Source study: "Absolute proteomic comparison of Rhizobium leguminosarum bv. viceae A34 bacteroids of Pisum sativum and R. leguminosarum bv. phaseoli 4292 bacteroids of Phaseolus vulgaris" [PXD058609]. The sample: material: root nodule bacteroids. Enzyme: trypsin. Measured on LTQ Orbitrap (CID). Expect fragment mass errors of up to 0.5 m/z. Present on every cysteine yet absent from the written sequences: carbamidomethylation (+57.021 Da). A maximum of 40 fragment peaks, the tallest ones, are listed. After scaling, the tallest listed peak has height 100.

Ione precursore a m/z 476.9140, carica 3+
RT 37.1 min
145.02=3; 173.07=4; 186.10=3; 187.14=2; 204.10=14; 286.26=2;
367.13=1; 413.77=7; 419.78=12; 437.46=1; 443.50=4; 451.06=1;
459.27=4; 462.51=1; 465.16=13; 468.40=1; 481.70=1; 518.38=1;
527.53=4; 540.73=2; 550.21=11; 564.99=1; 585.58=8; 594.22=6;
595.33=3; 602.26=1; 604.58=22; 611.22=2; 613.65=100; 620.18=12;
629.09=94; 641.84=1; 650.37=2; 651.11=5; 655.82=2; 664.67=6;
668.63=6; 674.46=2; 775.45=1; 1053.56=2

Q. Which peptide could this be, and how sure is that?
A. TASAHWTGGLKDGK [99%]

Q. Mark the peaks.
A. 145.02 [a2] | 173.07 [b2] | 186.10 [y2-H2O] | 204.10 [y2] | 419.78 [y12^3] | 443.50 [y13^3] | 550.21 [y10^2] | 585.58 [y11^2] | 604.58 [b12-H2O^2] | 613.65 [b12^2] | 620.18 [y12-H2O^2 or y12-NH3^2] | 629.09 [y12^2] | 664.67 [y13^2] | 674.46 [y7] | 775.45 [y8]

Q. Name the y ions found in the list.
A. y2, y7, y8, y10, y11, y12 and y13.

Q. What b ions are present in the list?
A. b2 and b12.

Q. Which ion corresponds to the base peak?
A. The identity of the m/z 613.65 peak is b12^2: the first 12 residues (TASAHWTGGLKD), charge 2+.

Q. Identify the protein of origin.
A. OsmC family peroxiredoxin (E0H31_26330, A0A8G2IXS3, Rhizobium leguminosarum), residues 6 to 19; the same sequence is also encoded elsewhere (other genes: 1).